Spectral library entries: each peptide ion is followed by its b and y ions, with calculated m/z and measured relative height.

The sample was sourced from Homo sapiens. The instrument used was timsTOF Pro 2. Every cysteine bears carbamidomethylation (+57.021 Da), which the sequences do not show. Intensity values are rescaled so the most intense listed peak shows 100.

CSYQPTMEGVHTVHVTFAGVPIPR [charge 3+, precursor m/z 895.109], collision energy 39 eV
```
[248.070,4] b2
[272.172,9] y2
[411.133,24] b3
[482.309,4] y4
[528.814,10] y10 2+
[539.192,23] b4
[581.377,18] y5
[597.343,28] y11 2+
[636.245,8] b5
[638.398,7] y6
[697.401,13] y13 2+
[709.436,11] y7
[737.292,10] b6
[745.824,4] b13 2+
[765.931,15] y14 2+
[814.353,8] b14 2+
[815.465,10] y15 2+
[843.976,17] y16 2+
[856.504,8] y8
[863.887,14] b15 2+
[908.497,20] y17 2+
[957.552,25] y9
[974.017,9] y18 2+
[997.375,4] b8
[1023.464,4] b18 2+
[1024.541,22] y19 2+
[1051.975,9] b19 2+
[1056.620,4] y10
[1073.067,100] y20 2+
[1137.097,10] y21 2+
[1153.465,4] b10
[1193.679,12] y11
[1218.628,9] y22 2+
[1292.747,9] y12
```

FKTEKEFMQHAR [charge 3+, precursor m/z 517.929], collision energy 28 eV
```
[246.156,53] y2
[377.218,28] b3
[382.203,54] b6 2+
[383.215,19] y3
[395.195,16] y6 2+
[459.716,9] y7 2+
[511.274,100] y4
[523.764,65] y8 2+
[588.285,28] y9 2+
[638.809,46] y10 2+
[642.314,47] y5
[702.856,19] y11 2+
[789.382,28] y6
[918.425,36] y7
[1046.520,9] y8
[1175.563,17] y9
```

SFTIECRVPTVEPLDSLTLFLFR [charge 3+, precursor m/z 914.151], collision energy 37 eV
```
[322.187,20] y2
[336.155,20] b3
[435.271,69] y3
[497.245,44] b8 2+
[582.340,48] y4
[596.295,43] b10 2+
[645.829,27] b11 2+
[661.379,100] y11 2+
[695.424,31] y5
[710.350,37] b12 2+
[725.901,30] y12 2+
[758.877,9] b13 2+
[796.472,29] y6
[815.419,36] b14 2+
[872.932,19] b15 2+
[874.485,60] y15 2+
[894.414,40] b7
[909.556,16] y7
[993.482,44] b8
[996.588,28] y8
[1082.085,25] y18 2+
[1090.535,29] b9
[1111.615,19] y9
[1146.606,17] y19 2+
[1191.583,28] b10
[1203.149,24] y20 2+
[1210.133,19] b21 2+
[1224.699,16] y10
[1253.672,22] y21 2+
[1290.651,8] b11
[1321.751,32] y11
[1419.694,50] b12
[1450.794,20] y12
[1549.862,9] y13
```

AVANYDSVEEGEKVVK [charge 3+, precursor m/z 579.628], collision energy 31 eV
```
[246.181,48] y2
[345.250,60] y3
[356.193,29] b4
[394.729,72] y7 2+
[459.251,11] y8 2+
[473.345,57] y4
[508.785,13] y9 2+
[519.256,11] b5
[552.301,12] y10 2+
[609.814,48] y11 2+
[634.283,26] b6
[659.409,100] y6
[691.346,92] y12 2+
[748.367,27] y13 2+
[783.886,66] y14 2+
[788.451,60] y7
[795.886,14] b15 2+
[917.494,70] y8
[1016.562,77] y9
[1103.594,86] y10
[1218.621,52] y11
[1381.685,53] y12
[1392.628,24] b13
```